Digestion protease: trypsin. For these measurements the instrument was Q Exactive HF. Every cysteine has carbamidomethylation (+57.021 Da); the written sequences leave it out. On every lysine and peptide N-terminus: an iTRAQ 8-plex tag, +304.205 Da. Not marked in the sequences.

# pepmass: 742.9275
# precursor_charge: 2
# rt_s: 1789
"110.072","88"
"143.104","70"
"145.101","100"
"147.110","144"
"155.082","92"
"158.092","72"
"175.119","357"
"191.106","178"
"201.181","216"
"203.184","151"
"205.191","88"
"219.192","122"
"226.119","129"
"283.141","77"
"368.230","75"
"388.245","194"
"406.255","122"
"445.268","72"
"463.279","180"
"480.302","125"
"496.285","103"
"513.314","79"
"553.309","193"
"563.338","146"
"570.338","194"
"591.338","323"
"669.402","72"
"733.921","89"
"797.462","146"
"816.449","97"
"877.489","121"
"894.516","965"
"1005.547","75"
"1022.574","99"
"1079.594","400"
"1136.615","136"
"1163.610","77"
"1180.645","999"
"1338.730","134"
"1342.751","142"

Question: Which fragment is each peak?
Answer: 894.516 y10, 1079.594 y12, 175.119 y1, 591.338 b3, 570.338 y6, 553.309 y6-17, 463.279 b2, 797.462 y9, 563.338 a3, 226.119 QP internal, 406.255 b1, 877.489 y10-17, 496.285 y5-17, 1022.574 y11, 816.449 b6, 155.082 PG internal, 733.921 p-18^2, 513.314 y5, 283.141 GQP internal, 1005.547 y11-17, 445.268 b2-18, 158.092 y1-17, 669.402 y7

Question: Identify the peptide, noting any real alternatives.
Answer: TGQPGAVGPAGIR (0.99)

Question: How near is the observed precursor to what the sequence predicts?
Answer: Calculated m/z: 742.9280; error: -0.6 ppm.

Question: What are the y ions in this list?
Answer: y1, y5, y6, y7, y9, y10, y11 and y12.

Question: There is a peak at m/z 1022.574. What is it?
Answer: Assignment for m/z 1022.574: y11, i.e. the last 11 residues (QPGAVGPAGIR), charge 1+.

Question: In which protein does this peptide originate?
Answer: Collagen type I alpha 2 chain (COL1A2, A0A452G3V6), residues 830 to 842 (other genes whose proteins hold it: 6).